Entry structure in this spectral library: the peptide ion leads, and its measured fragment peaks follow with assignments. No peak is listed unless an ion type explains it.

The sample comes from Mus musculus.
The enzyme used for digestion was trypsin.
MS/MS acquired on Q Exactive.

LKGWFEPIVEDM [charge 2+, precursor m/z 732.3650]
150.059	12	y1
183.149	5	internal PI-CO
211.144	9	internal PI
227.067	4	internal ED-H2O
229.118	5	internal VE
242.186	4	b2
244.109	5	internal GW
245.077	4	internal ED
265.085	18	y2
310.213	7	internal PIV
344.145	8	internal VED
374.170	4	internal FEP
376.117	5	y3-H2O
391.175	9	internal GWF
429.728	11	b7 2+
439.255	7	internal EPIV
520.217	14	internal GWFE
554.280	11	internal PIVED
614.334	5	b5-H2O
632.353	4	b5
703.335	9	y6
743.383	7	b6-H2O
761.397	50	b6
858.445	26	b7
971.533	100	b8
1070.592	18	b9
1199.632	10	b10
How sure: 0.99

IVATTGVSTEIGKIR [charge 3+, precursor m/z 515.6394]
185.165	6	a2
213.160	3	b2
473.321	8	y4
530.312	5	y10 2+
580.841	5	y11 2+
586.405	13	y5
715.450	11	y6
816.496	28	y7
885.517	3	y8-H2O
903.527	100	y8
1002.593	13	y9
1059.614	49	y10
1160.670	21	y11
How sure: 0.99

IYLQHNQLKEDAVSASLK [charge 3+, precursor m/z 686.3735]
249.160	33	a2
505.299	31	y5
604.364	23	y6
675.406	29	y7
770.411	88	y14 2+
790.430	45	y8
825.429	23	y15-H2O 2+
825.930	59	y15-NH3 2+
880.438	27	b7-NH3
890.981	81	y16 2+
897.459	57	b7
919.474	92	y9
972.511	53	y17 2+
1010.535	56	b8
1047.566	100	y10
1160.651	36	y11
1271.676	44	y12-NH3
1288.711	27	y12
1402.756	62	y13
How sure: 0.99

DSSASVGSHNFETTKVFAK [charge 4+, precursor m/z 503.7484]
175.071	15	a2
365.219	19	y3
447.258	22	y4-NH3
464.288	21	y4
489.256	9	y13 3+
661.351	33	y11 2+
693.432	17	y6
704.865	8	y12 2+
724.374	33	y13-H2O 2+
733.375	100	y13 2+
782.911	37	y14 2+
794.475	39	y7
826.423	36	y15 2+
923.523	47	y8
1070.594	51	y9
1184.633	67	y10
How sure: 0.99

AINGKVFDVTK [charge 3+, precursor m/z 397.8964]
84.081	10	imm. K-NH3
86.097	31	imm. L/I
129.102	24	y1-H2O
157.134	34	a2
248.161	16	y2
362.172	15	internal VFD
418.750	9	y7 2+
447.259	11	y8 2+
462.255	22	y4
466.279	23	b5-H2O
495.770	14	y9-NH3 2+
504.276	20	y9 2+
609.325	72	y5
708.394	100	y6
893.501	13	y8
How sure: 0.99